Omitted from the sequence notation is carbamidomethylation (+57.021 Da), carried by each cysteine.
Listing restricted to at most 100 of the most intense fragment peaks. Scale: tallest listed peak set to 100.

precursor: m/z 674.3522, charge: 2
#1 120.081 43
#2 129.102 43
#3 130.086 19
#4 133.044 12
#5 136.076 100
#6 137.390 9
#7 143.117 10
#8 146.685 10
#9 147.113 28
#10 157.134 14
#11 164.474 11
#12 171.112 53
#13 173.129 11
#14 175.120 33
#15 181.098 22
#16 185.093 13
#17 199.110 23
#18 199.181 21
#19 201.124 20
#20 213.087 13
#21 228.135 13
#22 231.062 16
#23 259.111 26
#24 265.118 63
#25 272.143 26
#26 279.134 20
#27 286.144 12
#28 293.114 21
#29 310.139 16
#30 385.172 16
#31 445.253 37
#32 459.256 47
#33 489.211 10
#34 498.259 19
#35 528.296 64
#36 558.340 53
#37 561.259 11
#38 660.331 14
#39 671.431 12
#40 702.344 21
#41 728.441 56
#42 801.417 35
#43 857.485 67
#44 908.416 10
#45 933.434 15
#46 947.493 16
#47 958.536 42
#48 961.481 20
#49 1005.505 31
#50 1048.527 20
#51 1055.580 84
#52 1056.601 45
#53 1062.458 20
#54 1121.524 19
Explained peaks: 136.076 imm. Y, 1055.580 y10+, 857.485 y8+, 528.296 y10++, 265.118 a2+, 728.441 y7+, 558.340 y5+, 171.112 int. GI, 958.536 y9+, 445.253 y4+, 175.120 y1+, 199.110 int. PT, 181.098 int. PT-H2O, 293.114 b2+, 498.259 int. PTEGI, 385.172 int. PTEG, 671.431 y6+, 143.117 int. GI-CO
Putative peptide: YEPTEGIIGVNR - 99%
Mods: none | Calculated monoisotopic mass: 1346.6830 Da | Intensity explained: 51% | Bonds covered: 8 of 11 | Peptide ends: one end was not made by the enzyme | Order not fixed by the main ion series: Y1-E2, G9-N11

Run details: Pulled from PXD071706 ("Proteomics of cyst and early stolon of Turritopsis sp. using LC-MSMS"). Conditions of this sample: organism: Turritopsis sp; material: cyst; treatment: mechanical injury. Protein cleavage by trypsin. The instrument was LTQ Orbitrap, and the fragmentation method was HCD.